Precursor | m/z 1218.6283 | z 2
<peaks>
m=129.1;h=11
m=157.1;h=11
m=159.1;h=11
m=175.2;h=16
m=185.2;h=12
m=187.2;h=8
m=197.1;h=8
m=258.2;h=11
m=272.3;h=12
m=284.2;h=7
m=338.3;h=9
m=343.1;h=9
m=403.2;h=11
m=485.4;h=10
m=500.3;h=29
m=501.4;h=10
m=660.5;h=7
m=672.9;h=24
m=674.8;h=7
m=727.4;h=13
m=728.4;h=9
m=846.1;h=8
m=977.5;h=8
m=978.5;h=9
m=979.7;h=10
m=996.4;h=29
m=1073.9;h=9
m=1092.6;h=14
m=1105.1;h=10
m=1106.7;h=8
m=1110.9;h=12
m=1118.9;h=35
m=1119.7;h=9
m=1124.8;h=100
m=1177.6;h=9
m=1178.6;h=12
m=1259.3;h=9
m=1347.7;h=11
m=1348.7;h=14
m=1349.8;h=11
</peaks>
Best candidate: ALFDGGWDKVGLAEHLGGIPMPR (prob. 90%)
PTMs: none | Elemental formula: C111H170N30O30S | Precursor mass error: +0.0 ppm | Explained intensity: 29% | Cleavages seen: 10 of 22 | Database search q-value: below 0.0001 | From protein: Broad-specificity linear acyl-CoA dehydrogenase FadE5 (fadE5, Q3L887) | Protein positions: 86-108 | Taxon: Mycolicibacterium smegmatis | Observed mass: 2435.242 Da | Order taken from the database: A1-L2, F3-V10, G11-L12, H15-L16, G17-I19
Ion assignments: 175.2 (y1), 272.3 (y2), 403.2 (y3), 500.3 (y4), 727.4 (y7), 977.5 (y9), 1106.7 (y10), 1177.6 (y11), 1347.7 (y13), 674.8 (y13++), 185.2 (b2), 157.1 (y1-H2O or a2), 159.1 (imm. W), 501.4 (y4 M+1)

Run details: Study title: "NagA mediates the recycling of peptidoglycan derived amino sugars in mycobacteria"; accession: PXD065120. Sampled organism(s): Mycolicibacterium smegmatis. Recorded for this sample: material: whole cells; medium: Middlebrook 7H9; time: mid-exponential phase (OD600 0.8); genotype: wild type. The digestion used trypsin. Instrument: Orbitrap Fusion. Fragment masses are of low resolution, good to about 0.5 m/z.